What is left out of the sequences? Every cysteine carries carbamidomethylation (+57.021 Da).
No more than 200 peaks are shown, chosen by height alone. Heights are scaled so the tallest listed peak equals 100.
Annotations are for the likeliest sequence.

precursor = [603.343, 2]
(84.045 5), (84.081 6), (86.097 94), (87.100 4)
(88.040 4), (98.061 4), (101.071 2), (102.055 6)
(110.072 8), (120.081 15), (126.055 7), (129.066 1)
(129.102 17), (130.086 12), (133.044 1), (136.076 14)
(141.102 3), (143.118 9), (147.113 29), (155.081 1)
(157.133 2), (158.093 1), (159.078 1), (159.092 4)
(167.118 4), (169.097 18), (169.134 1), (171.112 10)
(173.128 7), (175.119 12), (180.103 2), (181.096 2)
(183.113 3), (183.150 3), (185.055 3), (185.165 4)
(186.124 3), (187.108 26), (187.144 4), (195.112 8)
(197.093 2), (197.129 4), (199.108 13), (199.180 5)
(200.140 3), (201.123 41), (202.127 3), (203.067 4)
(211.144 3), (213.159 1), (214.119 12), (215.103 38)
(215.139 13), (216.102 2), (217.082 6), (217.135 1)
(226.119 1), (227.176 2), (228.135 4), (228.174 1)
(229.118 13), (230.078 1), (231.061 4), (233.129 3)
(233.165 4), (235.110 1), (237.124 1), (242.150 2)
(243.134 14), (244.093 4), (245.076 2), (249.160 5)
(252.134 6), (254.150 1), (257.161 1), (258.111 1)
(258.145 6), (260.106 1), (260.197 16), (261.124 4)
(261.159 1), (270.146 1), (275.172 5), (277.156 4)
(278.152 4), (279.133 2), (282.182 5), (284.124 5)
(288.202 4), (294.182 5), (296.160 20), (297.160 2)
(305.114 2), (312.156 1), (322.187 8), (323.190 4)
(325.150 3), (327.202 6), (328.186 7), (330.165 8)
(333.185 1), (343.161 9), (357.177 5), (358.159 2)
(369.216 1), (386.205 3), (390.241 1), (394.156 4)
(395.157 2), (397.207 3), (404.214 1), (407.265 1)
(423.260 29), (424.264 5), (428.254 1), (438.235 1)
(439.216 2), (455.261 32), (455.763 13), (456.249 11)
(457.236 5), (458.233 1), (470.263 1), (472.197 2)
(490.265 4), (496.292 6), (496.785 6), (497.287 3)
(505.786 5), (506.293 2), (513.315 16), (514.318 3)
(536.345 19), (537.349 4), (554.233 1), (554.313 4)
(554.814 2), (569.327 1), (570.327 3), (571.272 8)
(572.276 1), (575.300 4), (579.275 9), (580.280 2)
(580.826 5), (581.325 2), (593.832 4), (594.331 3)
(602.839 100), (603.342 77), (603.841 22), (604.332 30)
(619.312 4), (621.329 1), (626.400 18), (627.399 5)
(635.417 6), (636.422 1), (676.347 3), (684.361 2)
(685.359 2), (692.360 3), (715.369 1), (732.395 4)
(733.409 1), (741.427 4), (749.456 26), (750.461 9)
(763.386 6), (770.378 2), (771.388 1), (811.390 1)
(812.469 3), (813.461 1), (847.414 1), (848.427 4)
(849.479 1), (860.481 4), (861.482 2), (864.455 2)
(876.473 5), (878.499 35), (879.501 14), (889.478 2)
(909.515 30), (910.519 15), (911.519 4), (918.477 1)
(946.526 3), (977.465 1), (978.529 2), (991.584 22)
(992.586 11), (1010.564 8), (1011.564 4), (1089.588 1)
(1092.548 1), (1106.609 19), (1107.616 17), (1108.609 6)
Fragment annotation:
- 84.045: E-H2O immonium
- 84.081: K-NH3 immonium
- 86.097: L/I immonium
- 87.100: L/I immonium 13C
- 102.055: E immonium
- 129.102: y(1)-H2O+
- 130.086: y(1)-NH3+
- 136.076: Y immonium
- 147.113: y(1)+
- 187.108: a(2)+
- 197.093: b(2)-H2O+
- 215.103: b(2)+
- 260.197: y(2)+
- 325.150: internal ENV-H2O
- 327.202: internal NVI
- 328.186: b(3)+
- 343.161: internal ENV
- 357.177: internal IEN
- 358.159: internal N[+0.9840]IE
- 390.241: internal IYL
- 423.260: y(3)+
- 424.264: y(3)+ 13C
- 439.216: b(4)-H2O+
- 490.265: internal NVIY
- 496.292: y(8)++
- 536.345: y(4)+
- 537.349: y(4)+ 13C
- 571.272: b(5)+
- 572.276: b(5)+ 13C
- 603.342: prec++
- 603.841: prec++ 13C
- 635.417: y(5)+
- 636.422: y(5)+ 13C
- 749.456: y(6)+
- 750.461: y(6)+ 13C
- 860.481: y(7)-H2O+
- 861.482: y(7)-H2O+ 13C
- 878.499: y(7)+
- 879.501: y(7)+ 13C
- 991.584: y(8)+
- 992.586: y(8)+ 13C
- 1089.588: y(9)-NH3+
- 1106.609: y(9)+
- 1107.616: y(9)+ 13C
- 1108.609: y(9)+ 13C2
Putative IDs: {"VN[+0.9840]IENVIYLK": "secure, 99%"}
Monoisotopic mass: 1204.6703 Da
Explained intensity: 43%
Backbone bonds with an ion: 9 of 9
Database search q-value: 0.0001
Protein match: Paramyosin (PSYICH_LOCUS13448, A0A9P0GES1)
Protein positions: 224-233
Taxon: Psylliodes chrysocephalus
Observed mass: 1204.671 Da

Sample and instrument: Origin (species): Psylliodes chrysocephalus. Proteolytic enzyme: trypsin. Instrument: Q Exactive (fragmentation by HCD).